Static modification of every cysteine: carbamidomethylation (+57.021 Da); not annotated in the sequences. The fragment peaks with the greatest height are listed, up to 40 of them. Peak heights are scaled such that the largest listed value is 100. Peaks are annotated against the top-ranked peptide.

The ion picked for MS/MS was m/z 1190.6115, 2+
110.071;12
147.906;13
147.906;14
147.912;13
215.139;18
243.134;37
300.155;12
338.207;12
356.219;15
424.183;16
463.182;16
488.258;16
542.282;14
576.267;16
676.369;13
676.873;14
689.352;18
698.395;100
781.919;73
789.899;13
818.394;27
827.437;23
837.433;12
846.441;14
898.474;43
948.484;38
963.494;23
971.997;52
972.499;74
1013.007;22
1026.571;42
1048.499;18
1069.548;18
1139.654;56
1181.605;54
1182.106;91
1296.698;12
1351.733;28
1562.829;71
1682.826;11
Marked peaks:
698.395  y6
1182.106  prec-NH3^2
781.919  y14^2
1562.829  y14
1139.654  y10
1181.605  prec-H2O^2
898.474  y8
1026.571  y9
948.484  y17^2
243.134  b2
1351.733  y12
818.394  b7
827.437  y7
1013.007  y18^2
689.352  b6
1069.548  y19^2
215.139  a2
424.183  PNPD internal
488.258  y4
463.182  EGFE internal
356.219  b3
542.282  b5
676.873  y12^2 isotope
846.441  y15^2
676.369  y12^2
338.207  b3-H2O
837.433  y15-H2O^2
300.155  IEG internal
1682.826  b15
Best hit: EIIEGFEPNPDIKAEPIQQGR
Certainty: 99%
Close rivals: n/a
PTMs: none | Chemical formula: C105H166N28O35 | Precursor mass error: +0.6 ppm | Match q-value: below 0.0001 | Protein: DEAD-box ATP-dependent RNA helicase RhpA (rhlE3, A0AA86AQA9) | Species: Sulfurospirillum multivorans

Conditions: Species in the dataset: Sulfurospirillum multivorans and Sulfurospirillum cavolei NBRC 109482. The sample: material: cells; extract: crude extract, short SDS gel cleanup. Protease: trypsin. Spectra from Orbitrap Fusion, fragmentation method HCD.